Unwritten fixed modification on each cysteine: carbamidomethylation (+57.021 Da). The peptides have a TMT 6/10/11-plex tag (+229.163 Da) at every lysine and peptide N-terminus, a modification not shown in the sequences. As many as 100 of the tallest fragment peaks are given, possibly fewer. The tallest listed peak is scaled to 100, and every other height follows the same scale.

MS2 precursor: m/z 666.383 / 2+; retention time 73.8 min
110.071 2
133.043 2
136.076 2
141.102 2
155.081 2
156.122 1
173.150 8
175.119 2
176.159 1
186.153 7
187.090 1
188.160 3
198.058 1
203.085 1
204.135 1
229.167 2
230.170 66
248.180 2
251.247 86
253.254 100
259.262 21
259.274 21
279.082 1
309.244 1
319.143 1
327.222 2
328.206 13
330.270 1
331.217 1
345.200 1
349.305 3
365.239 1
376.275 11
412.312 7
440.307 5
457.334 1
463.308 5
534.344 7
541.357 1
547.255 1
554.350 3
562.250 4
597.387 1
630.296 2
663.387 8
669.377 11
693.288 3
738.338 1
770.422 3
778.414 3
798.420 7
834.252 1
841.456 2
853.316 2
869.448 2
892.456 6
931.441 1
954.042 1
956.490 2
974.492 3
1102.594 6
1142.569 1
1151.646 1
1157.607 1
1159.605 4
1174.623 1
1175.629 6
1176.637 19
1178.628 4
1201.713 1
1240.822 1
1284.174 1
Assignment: PINDEASK, 0.99
Mods: only the fixed ones
Calculated monoisotopic mass: 1330.7498 Da
Bonds covered: 7 of 7
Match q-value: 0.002
Protein: Vitellogenin (MGAL_10B083961, A0A8B6F3S5)
Position in protein: 1408-1415
Precursor neutral mass: 1330.751 Da
Cleavage: one end was not made by the enzyme
Interpreted peaks: 230.17 is tag ion, 669.38 is b4, 376.28 is y1, 663.39 is y4, 798.42 is b5, 412.31 is a2, 534.34 is y3, 892.46 is y6, 463.31 is y2, 440.31 is b2, 778.41 is y5, 554.35 is b3, 770.42 is a5, 869.45 is b6, 327.22 is b1, 841.46 is a6, 956.49 is b7

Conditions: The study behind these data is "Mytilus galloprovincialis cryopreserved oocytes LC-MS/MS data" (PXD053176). Sample from Mytilus galloprovincialis. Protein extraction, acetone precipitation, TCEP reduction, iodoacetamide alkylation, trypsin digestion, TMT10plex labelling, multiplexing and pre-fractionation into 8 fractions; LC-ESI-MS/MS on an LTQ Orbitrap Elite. Recorded for this sample: material: oocytes; multiplexed conditions: seawater control, DMSO 1.5 M, ethylene glycol 1.5 M, each cryoprotectant with flash freezing or monitored slow freezing; fraction: 3. Protease for the digest: trypsin. MS instrument: LTQ Orbitrap Elite.